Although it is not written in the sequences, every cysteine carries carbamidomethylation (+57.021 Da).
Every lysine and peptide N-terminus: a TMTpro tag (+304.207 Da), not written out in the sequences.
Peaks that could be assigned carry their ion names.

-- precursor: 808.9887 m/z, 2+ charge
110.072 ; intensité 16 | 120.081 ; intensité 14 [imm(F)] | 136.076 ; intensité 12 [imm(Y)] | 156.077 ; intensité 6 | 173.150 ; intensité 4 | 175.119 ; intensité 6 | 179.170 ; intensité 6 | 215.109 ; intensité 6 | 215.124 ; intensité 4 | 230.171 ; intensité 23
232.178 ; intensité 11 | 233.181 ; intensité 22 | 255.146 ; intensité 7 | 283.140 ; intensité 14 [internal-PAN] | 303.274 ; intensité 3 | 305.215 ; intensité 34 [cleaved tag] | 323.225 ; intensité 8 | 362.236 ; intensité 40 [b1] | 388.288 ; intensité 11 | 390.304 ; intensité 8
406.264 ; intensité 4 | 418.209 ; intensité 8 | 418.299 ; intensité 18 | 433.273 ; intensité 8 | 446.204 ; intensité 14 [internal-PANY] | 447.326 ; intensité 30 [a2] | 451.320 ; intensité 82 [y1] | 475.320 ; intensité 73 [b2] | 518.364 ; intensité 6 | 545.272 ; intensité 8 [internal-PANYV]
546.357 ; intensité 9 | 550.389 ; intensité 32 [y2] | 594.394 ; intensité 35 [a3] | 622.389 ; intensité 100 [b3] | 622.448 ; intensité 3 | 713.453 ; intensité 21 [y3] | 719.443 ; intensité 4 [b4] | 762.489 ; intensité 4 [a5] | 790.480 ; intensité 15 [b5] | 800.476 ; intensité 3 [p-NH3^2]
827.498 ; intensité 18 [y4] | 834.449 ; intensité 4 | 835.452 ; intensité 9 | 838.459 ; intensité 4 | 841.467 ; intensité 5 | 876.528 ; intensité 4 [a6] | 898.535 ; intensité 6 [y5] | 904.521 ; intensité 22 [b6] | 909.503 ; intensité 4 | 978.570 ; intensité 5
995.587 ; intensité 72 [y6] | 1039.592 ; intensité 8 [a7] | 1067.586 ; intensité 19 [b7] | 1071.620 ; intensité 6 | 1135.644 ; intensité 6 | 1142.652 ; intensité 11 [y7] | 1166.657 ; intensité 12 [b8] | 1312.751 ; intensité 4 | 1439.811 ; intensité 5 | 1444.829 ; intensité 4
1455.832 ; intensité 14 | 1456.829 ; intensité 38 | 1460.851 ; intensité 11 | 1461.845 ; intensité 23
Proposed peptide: GLFPANYVK 98%
Formula: C65[13C]14H123N13[15N]4O18 | Precursor error: +2.8 ppm | Explained intensity: 68% | Bonds covered: 8 of 8 | Observed mass: 1615.963 Da | Specificity: one end was not made by the enzyme | Residues the ladder does not order: none

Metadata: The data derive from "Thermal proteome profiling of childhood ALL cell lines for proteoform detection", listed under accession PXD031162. Species of origin: Homo sapiens. The sample: material: cells; health: childhood B cell precursor acute lymphoblastic leukemia; extract: soluble protein after heat treatment; fraction: 55. The proteins had been digested by trypsin. Instrument: Q Exactive HF; fragmentation: HCD.